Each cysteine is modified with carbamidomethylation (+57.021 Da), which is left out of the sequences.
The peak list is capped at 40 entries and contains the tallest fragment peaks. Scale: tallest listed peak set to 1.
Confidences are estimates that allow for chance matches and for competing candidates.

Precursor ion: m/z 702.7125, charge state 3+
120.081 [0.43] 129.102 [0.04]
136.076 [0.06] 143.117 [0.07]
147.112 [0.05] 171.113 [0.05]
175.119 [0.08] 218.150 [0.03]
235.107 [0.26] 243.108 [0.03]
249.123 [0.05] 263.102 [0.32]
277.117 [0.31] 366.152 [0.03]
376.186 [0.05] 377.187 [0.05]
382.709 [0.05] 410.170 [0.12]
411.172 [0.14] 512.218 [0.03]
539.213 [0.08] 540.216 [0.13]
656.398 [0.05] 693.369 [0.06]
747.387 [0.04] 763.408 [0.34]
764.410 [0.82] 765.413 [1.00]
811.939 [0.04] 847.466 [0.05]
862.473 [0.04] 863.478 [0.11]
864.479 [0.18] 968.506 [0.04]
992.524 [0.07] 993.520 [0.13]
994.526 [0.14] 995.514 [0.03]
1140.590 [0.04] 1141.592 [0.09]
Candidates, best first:
- VANQAVVLLQDNYPELVAK plus a sodium ion in place of a proton (+21.982 Da), site not determined, toss-up
Observed mass: 2105.116 Da
Peak annotations:
120.081 [0.43] [unknown] 129.102 [0.04] [y1-H2O]
136.076 [0.06] [immonium Y] 143.117 [0.07] [a2]
147.112 [0.05] [y1] 171.113 [0.05] [b2]
175.119 [0.08] [unknown] 218.150 [0.03] [y2]
235.107 [0.26] [unknown] 243.108 [0.03] [unknown]
249.123 [0.05] [unknown] 263.102 [0.32] [unknown]
277.117 [0.31] [unknown] 366.152 [0.03] [unknown]
376.186 [0.05] [unknown] 377.187 [0.05] [unknown]
382.709 [0.05] [unknown] 410.170 [0.12] [unknown]
411.172 [0.14] [unknown] 512.218 [0.03] [unknown]
539.213 [0.08] [unknown] 540.216 [0.13] [unknown]
656.398 [0.05] [y6] 693.369 [0.06] [unknown]
747.387 [0.04] [unknown] 763.408 [0.34] [unknown]
764.410 [0.82] [unknown] 765.413 [1.00] [unknown]
811.939 [0.04] [y14²⁺] 847.466 [0.05] [y15²⁺]
862.473 [0.04] [unknown] 863.478 [0.11] [unknown]
864.479 [0.18] [unknown] 968.506 [0.04] [y17²⁺]
992.524 [0.07] [unknown] 993.520 [0.13] [unknown]
994.526 [0.14] [unknown] 995.514 [0.03] [y18-NH3²⁺]
1140.590 [0.04] [unknown] 1141.592 [0.09] [unknown]

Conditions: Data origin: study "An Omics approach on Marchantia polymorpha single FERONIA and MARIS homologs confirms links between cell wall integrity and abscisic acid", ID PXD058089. Sample organism: Marchantia polymorpha. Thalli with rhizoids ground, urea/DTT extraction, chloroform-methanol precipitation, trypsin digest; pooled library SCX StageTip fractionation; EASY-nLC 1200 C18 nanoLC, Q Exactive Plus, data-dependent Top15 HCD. The protein sample was treated with trypsin for digestion. Acquisition: HCD on Q Exactive Plus.